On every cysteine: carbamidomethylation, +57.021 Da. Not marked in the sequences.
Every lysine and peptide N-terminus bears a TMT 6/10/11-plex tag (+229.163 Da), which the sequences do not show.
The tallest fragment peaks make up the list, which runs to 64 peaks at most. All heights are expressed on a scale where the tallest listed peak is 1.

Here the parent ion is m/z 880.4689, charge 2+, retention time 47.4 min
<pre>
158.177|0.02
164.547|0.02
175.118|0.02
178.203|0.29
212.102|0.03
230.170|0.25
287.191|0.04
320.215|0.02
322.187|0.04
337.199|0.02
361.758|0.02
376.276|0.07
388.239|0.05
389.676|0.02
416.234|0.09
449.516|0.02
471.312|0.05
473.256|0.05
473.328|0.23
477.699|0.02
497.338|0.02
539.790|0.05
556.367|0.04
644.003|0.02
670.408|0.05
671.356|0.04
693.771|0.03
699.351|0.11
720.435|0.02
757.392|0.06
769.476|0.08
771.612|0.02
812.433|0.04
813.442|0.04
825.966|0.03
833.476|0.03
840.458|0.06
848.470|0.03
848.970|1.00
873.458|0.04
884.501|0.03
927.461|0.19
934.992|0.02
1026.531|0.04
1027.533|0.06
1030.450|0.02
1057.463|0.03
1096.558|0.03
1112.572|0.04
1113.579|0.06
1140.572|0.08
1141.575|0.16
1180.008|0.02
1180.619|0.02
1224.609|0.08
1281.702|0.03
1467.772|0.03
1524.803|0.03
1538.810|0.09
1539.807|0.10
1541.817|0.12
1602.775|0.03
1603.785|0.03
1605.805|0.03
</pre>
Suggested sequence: GEGPELDVNM[Oxidation]PK
Confidence: almost certain
Competing matches: none in contention
Theoretical neutral mass: 1758.9228 Da
Error: +0.3 ppm
Cleavages seen: 10 of 11
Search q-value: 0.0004
From protein: AHNAK nucleoprotein (Ahnak, E9Q616)
Location: 1012-1023
Taxon: Mus musculus
Precursor neutral mass: 1758.923 Da
What each peak is:
ion	m/z
cleaved tag	230.17
b1	287.19
y1	376.28
a2	388.24
b2	416.23
b3	473.26
y2	473.33
y3-CH4SO	556.37
y4-CH4SO	670.41
a5	671.36
b5	699.35
y5-CH4SO	769.48
b6	812.43
y5	833.48
prec-CH4SO 2+	848.47
y6-CH4SO	884.50
b7	927.46
b8	1026.53
a9	1112.57
b9	1140.57

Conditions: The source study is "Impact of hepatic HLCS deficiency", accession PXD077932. Material from Mus musculus was analysed. Recorded for this sample: run type: fraction series; material: liver; genotype: Hlcs floxed; time: 24 h fasted; tmt mix: eGFP-injected control and iCre-injected Hlcs liver knockout; fraction: 20. Peptides were generated by digestion with trypsin. Mass spectrometer Orbitrap Fusion Lumos, fragmentation HCD.